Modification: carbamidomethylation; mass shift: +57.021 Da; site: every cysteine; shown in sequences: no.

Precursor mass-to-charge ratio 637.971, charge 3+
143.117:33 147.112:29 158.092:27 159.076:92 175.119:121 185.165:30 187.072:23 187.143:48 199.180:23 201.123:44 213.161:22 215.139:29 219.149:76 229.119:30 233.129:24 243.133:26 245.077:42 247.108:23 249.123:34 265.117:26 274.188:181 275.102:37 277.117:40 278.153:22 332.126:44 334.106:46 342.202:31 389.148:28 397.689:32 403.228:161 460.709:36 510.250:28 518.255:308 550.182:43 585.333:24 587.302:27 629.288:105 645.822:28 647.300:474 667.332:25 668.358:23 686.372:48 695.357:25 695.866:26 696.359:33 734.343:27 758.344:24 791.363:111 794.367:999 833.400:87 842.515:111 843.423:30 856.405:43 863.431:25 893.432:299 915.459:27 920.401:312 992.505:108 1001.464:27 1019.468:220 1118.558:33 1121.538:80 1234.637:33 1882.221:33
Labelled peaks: 175.119 is y1, 274.188 is y2, 403.228 is y3, 518.255 is y4, 647.300 is y5, 794.367 is y6, 397.689 is y6++, 893.432 is y7, 992.505 is y8, 1121.538 is y9, 1234.637 is y10, 863.431 is y14++, 187.072 is b2, 334.106 is b3, 550.182 is b5, 791.363 is b7, 920.401 is b8, 460.709 is b8++, 1019.468 is b9, 1118.558 is b10, 158.092 is y1-NH3, 629.288 is y5-H2O, 856.405 is b8-CH4SO, 1001.464 is b9-H2O, 159.076 is a2, 201.123 is EV-CO internal, 215.139 is IE-CO internal, 229.119 is EV internal, 243.133 is IE internal, 245.077 is ED internal, 249.123 is FE-CO internal, 277.117 is FE internal, 342.202 is IEV internal
Assignment: DAM(+15.99)TDKIEVVFEDEVR 99%
Modifications: oxidation on M3
Elemental formula: C81H130N20O31S
Share of listed intensity explained: 79%
Cleavages seen: 13 of 15
Source protein: Uncharacterized protein (Bd1320, Q6MND8)
Protein's organism: Bdellovibrio bacteriovorus
Measured neutral mass: 1910.891 Da
Order not shown by the fragments: D1-A2, T4-D5

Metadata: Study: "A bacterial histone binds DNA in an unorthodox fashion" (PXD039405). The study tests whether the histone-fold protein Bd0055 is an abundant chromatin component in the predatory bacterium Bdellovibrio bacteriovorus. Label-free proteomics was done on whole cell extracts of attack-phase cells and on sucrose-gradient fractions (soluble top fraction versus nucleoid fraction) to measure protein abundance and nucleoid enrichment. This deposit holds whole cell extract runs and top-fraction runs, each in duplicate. Cleavage enzyme: trypsin. These are HCD spectra.